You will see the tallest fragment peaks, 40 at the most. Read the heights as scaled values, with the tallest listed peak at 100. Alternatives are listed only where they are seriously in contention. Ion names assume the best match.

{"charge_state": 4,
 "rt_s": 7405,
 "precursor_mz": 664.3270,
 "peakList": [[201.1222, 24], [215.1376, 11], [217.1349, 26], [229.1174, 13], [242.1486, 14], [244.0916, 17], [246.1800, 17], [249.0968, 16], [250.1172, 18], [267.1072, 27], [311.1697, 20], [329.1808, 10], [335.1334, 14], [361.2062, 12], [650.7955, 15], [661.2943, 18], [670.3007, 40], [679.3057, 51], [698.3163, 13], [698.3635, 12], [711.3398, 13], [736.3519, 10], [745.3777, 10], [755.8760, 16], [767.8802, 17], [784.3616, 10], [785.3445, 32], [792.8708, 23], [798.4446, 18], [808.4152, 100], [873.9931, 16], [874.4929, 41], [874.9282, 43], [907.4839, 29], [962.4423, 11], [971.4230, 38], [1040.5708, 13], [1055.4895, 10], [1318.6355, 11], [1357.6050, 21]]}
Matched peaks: 246.1800 [y2 +VK], 361.2062 [y3 +D], 808.4152 [y7], 907.4839 [y8 +V], 267.1072 [b2 +EH], 1055.4895 [b9], 650.7955 [b12²⁺ +TGS], 1357.6050 [b13 +G], 679.3057 [b13²⁺], 792.8708 [b15²⁺ +IN], 249.0968 [b2-H2O], 670.3007 [b13-H2O²⁺], 784.3616 [b15-NH3²⁺], 201.1222 [internal LD-CO], 229.1174 [internal LD], 335.1334 [internal GNY]
Suggested sequence: EHGFVREEATGSGINYVGNYLDVK (90%)
Molecular formula: C117H176N32O39
Calculated monoisotopic mass: 2653.2772 Da
Precursor mass error: +0.6 ppm
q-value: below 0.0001
Order not shown by the fragments: E1-H2, G3-A9, T10-S12, I14-N15, G18-L21, V23-K24

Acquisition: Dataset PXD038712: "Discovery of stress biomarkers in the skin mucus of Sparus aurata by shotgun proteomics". Source species: Sparus aurata. Sample details: material: skin mucus; treatment: hypoxia. Digest: trypsin. These spectra were measured on Q Exactive.